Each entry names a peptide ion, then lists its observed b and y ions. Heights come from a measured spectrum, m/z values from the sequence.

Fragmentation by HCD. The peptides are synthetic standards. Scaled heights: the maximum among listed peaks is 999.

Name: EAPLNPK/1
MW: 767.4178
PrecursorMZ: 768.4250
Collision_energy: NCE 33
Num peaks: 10
147.113 120 y1
201.087 100 b2
244.166 769 y2
298.140 220 b3
358.208 569 y3
411.224 140 b4
471.293 70 y4
525.267 260 b5
568.345 999 y5
639.382 110 y6

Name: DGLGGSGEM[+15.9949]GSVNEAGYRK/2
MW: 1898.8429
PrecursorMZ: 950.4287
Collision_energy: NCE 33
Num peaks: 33
147.113 30 y1
173.056 50 b2
286.140 150 b3
303.214 160 y2
343.161 100 b4
400.183 60 b5
466.277 60 y3
487.215 70 b6
523.299 559 y4
540.775 30 y10++
544.236 40 b7
594.336 599 y5
614.293 110 y11++
673.279 100 b8
678.814 30 y12++
707.325 140 y13++
723.378 300 y6
750.841 120 y14++
779.352 180 y15++
807.862 290 y16++
837.421 739 y7
864.404 70 y17++
877.376 30 b18++
892.915 160 y18++
936.490 390 y8
1023.522 280 y9
1080.543 999 y10
1227.579 270 y11
1356.621 40 y12
1413.643 190 y13
1500.675 80 y14
1557.696 60 y15
1614.718 90 y16

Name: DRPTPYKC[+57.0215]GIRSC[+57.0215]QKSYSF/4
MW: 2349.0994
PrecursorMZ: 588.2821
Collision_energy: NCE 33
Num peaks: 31
166.086 940 y1
253.118 705 y2
272.135 206 b2
284.148 206 b5++
416.182 59 y3
429.727 29 b7++
470.236 999 b4
498.227 88 y12+++
509.742 176 b8++
531.254 88 b13+++
538.253 88 b9++
540.926 176 y13+++
567.289 29 b5
573.940 88 b14+++
616.638 206 b15+++
627.631 118 y15+++
631.309 59 y5
638.311 59 y10++
645.649 353 b16+++
666.822 382 y11++
700.003 118 b17+++
729.014 88 b18+++
730.352 823 b6
746.837 940 y12++
796.377 29 b13++
810.885 323 y13++
858.447 147 b7
860.406 176 b14++
892.416 88 y14++
924.454 59 b15++
991.467 29 y16++

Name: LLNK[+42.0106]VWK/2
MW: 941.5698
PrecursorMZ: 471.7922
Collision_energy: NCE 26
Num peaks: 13
147.113 90 y1
227.175 240 b2
333.192 160 y2
341.218 20 b3
358.708 30 y5++
415.250 90 y6++
432.261 80 y3
511.324 30 b4
602.366 100 y4
610.392 20 b5
716.409 999 y5
796.472 10 b6
829.493 310 y6

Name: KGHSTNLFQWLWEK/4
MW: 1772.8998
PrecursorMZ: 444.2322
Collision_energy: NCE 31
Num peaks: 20
147.113 220 y1
186.124 70 b2
256.135 20 b5++
276.155 240 y2
288.163 50 y4++
313.156 200 b6++
323.183 60 b3
369.698 789 b7++
410.215 20 b4
443.233 340 b8++
462.235 999 y3
507.262 190 b9++
575.319 559 y4
600.301 50 b10++
625.305 290 b6
738.389 500 b7
761.398 380 y5
885.458 200 b8
889.457 40 y6
1013.516 170 b9

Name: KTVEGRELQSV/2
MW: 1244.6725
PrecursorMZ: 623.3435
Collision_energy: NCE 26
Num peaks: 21
118.086 30 y1
205.118 180 y2
230.150 150 b2
329.218 70 b3
333.177 80 y3
446.261 20 y4
457.259 30 b8++
458.261 100 b4
508.772 10 y9++
521.288 729 b9++
559.296 20 y10++
564.804 549 b10++
671.383 20 b6
731.405 20 y6
788.426 320 y7
800.426 60 b7
913.510 150 b8
917.469 400 y8
1016.537 719 y9
1041.569 160 b9
1117.585 999 y10

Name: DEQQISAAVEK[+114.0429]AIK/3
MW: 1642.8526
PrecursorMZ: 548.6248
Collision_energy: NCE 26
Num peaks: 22
147.113 270 y1
245.077 729 b2
260.197 170 y2
331.234 130 y3
373.135 210 b3
401.245 190 y6++
436.764 230 y7++
472.282 110 y8++
501.194 350 b4
515.798 440 y9++
572.340 280 y10++
573.372 310 y4
614.278 230 b5
636.370 509 y11++
657.320 190 b11++
700.399 809 y12++
702.414 999 y5
801.483 460 y6
843.384 260 b8
872.520 450 y7
943.557 210 y8
1030.589 300 y9

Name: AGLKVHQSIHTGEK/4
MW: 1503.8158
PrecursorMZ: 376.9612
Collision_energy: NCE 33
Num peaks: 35
129.066 263 b2
147.113 631 y1
217.616 53 y4++
235.160 18 b5++
242.150 18 b3
276.155 88 y2
286.145 245 y5++
303.690 53 b6++
333.177 561 y3
342.687 35 y6++
346.177 70 y9+++
357.873 53 b10+++
367.719 105 b7++
386.203 70 y7++
391.556 18 b11+++
411.235 140 b8++
421.898 105 y11+++
434.225 999 y4
450.233 53 y8++
459.593 35 y12+++
467.777 35 b9++
469.313 70 b5
478.600 88 y13+++
518.762 736 y9++
568.296 245 y10++
571.283 561 y5
606.372 123 b6
632.344 228 y11++
684.367 123 y6
771.400 403 y7
821.463 53 b8
899.458 315 y8
934.547 35 b9
1036.517 88 y9
1135.585 18 y10

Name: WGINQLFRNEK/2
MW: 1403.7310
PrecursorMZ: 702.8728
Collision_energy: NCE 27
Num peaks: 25
147.113 400 y1
244.108 989 b2
276.155 120 y2
357.192 280 b3
390.198 170 y3
467.759 30 y7++
471.235 220 b4
508.277 60 b8++
524.780 430 y8++
546.299 509 y4
581.322 679 y9++
599.294 190 b5
609.833 929 y10++
629.820 400 b10++
693.368 999 y5
712.378 130 b6
806.452 559 y6
859.446 80 b7
934.510 360 y7
1015.547 210 b8
1048.553 849 y8
1129.590 120 b9
1161.637 90 y9
1218.659 210 y10
1258.633 310 b10